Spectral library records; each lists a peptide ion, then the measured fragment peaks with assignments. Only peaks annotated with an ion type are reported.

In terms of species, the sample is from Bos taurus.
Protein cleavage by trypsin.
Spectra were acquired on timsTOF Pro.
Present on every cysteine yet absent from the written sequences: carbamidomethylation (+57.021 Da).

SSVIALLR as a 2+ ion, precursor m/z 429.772
271.1780 13 y2-NH3, 298.2119 4 IAL internal, 401.2888 2 y3, 455.2960 3 y4-NH3, 472.3220 58 y4, 585.4038 100 y5, 684.4713 35 y6, 753.5007 4 y7-H2O
771.5151 10 y7
Confidence: confident

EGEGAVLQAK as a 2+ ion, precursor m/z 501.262
218.1513 10 y2, 329.1806 9 y3-NH3, 343.7117 8 y7^2, 346.2099 20 y3, 355.1245 7 b4-H2O, 412.2567 12 AVLQ internal, 459.2907 100 y4, 543.2386 7 b6
558.3569 38 y5, 629.3909 19 y6, 686.4146 74 y7, 797.4453 7 y8-H2O, 815.4616 22 y8, 872.4765 25 y9
Confidence: confident

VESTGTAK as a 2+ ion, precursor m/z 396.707
218.1466 4 y2, 229.1163 17 b2, 347.1513 11 STGT internal, 376.2148 8 y4, 477.2655 17 y5, 546.2849 11 y6-H2O, 564.2951 85 y6, 675.3284 18 y7-H2O
693.3369 100 y7
Confidence: confident

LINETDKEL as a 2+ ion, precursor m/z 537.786
227.1762 2 b2, 389.2348 10 y3, 487.2448 2 y4-NH3, 587.3026 2 y5-H2O, 605.3057 16 y5, 686.3333 2 b6, 716.3408 7 y6-H2O, 830.3738 10 y7-H2O
848.3966 100 y7, 961.4776 38 y8
Confidence: confident